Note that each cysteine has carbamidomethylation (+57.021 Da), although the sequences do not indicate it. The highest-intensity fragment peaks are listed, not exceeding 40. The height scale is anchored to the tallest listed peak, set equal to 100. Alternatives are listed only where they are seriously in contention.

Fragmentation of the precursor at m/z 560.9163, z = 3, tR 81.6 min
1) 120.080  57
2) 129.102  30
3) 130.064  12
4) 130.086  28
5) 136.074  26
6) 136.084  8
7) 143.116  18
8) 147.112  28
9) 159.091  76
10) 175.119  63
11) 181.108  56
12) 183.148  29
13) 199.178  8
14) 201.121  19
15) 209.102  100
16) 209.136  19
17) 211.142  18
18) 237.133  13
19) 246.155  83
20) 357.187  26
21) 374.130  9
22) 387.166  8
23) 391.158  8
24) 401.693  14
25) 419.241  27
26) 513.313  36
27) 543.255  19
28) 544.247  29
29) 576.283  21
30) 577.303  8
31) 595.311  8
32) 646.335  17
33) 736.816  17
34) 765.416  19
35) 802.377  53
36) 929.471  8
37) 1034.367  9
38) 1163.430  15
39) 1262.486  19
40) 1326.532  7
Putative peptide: HAPLVEFEEEESDK, carrying a sodium ion in place of a proton (+21.982 Da) at an undetermined site, 0.40 or something unlisted, 0.60
Peaks accounted for:
mz,ion
209.102,b2
120.080,Imm-F
181.108,a2
129.102,y1-H2O
130.086,y1-NH3
147.112,y1
419.241,b4
201.121,b4-H2O^2
1262.486,y10
736.816,y12^2
1163.430,y9
1034.367,y8

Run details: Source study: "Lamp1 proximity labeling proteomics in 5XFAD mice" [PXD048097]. Sample source (organism): Mus musculus. Peptides were produced with trypsin as the protease. Which instrument and fragmentation? Q Exactive and HCD.